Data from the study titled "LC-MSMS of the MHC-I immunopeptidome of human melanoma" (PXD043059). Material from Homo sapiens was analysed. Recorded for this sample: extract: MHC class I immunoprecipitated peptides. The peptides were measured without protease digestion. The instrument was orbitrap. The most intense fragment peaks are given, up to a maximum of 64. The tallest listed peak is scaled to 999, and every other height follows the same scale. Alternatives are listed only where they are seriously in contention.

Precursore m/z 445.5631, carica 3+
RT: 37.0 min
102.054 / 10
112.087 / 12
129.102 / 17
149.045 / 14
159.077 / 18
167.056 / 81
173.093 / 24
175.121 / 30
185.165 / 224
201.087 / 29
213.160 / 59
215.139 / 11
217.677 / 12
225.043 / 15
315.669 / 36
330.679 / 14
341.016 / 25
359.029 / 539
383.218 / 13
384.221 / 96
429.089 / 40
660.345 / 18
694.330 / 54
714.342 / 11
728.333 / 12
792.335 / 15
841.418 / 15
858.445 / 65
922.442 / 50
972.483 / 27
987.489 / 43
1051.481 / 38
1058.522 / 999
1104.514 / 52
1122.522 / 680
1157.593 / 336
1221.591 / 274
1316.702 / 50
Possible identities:
#1 IVAELDREM[Oxidation]SR (0.99)
PTMs: oxidation on M9
Calculated monoisotopic mass: 1333.6660 Da
Precursor mass error: +1.1 ppm
Share of listed intensity explained: 72%
Backbone bonds with an ion: 6 of 10
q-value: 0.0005
Order not fixed by the main ion series: L5-D6, R7-S10
Fragment annotation:
1058.522: y9-64
1122.522: y9
1157.593: y10-64
1221.591: y10
185.165: a2
858.445: y7-64
213.160: b2
694.330: y5
1104.514: y9-18
922.442: y7
987.489: y8-64
1051.481: y8
175.121: y1
792.335: y6-17
112.087: imm. R-17
102.054: imm. E